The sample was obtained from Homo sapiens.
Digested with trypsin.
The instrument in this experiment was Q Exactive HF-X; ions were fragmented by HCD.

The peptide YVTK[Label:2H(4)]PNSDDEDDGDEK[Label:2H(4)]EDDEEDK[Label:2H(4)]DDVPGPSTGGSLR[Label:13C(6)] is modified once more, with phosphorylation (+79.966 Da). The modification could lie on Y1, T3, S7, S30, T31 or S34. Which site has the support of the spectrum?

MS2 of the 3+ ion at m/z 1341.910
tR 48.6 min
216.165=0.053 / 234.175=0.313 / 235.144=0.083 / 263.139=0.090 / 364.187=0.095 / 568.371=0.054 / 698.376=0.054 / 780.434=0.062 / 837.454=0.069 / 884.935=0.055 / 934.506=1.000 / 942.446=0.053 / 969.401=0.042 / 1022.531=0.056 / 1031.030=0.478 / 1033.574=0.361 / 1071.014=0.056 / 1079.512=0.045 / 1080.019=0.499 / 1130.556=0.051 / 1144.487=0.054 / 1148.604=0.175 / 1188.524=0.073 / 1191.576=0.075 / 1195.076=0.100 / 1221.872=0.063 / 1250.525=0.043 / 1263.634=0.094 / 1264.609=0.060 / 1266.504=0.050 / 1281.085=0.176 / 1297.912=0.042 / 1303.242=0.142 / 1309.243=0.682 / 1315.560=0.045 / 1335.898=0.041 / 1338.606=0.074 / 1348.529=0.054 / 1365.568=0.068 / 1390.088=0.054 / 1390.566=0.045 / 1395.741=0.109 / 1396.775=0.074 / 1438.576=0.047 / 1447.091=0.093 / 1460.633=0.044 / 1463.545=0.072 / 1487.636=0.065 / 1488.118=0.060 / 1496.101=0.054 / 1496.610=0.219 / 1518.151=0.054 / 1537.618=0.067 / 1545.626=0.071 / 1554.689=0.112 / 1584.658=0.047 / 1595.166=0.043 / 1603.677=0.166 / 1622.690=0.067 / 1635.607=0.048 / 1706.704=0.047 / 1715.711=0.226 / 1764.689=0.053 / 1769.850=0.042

With the modification at S7, the peptide reads YVTK[Label:2H(4)]PNS[Phospho]DDEDDGDEK[Label:2H(4)]EDDEEDK[Label:2H(4)]DDVPGPSTGGSLR[Label:13C(6)]. b3 at 364.187 and y32++ at 1764.689 will fit S7 but will not fit T3. The modification must be on S7, not on Y1, to fit b2 at 263.139, b3 at 364.187 and y32++ at 1764.689. Placement on S7 fits y10 at 934.506, y11 at 1033.574 and y24++ at 1281.085; placement on S30 does not.

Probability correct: 98%
What each peak is:
- 216.165: internal TK[Label:2H(4)]-H2O
- 234.175: internal TK[Label:2H(4)]
- 235.144: a2
- 263.139: b2
- 364.187: b3
- 698.376: y14++
- 780.434: y8
- 837.454: y9
- 884.935: y17++
- 934.506: y10
- 942.446: y18++
- 1033.574: y11
- 1130.556: y21++
- 1148.604: y12
- 1195.076: y22++
- 1250.525: b11-H3PO4
- 1263.634: y13
- 1281.085: y24++
- 1309.243: parent-H3PO4+++
- 1335.898: parent-H2O+++
- 1338.606: y25++
- 1348.529: b11
- 1365.568: b12-H3PO4
- 1395.741: y14
- 1438.576: b24++
- 1447.091: b25-H3PO4++
- 1460.633: y27++
- 1463.545: b12
- 1496.101: b25++
- 1496.610: b26-H3PO4++
- 1518.151: y28++
- 1537.618: b14-H3PO4
- 1545.626: b26++
- 1635.607: b14
- 1715.711: y32-H3PO4++
- 1764.689: y32++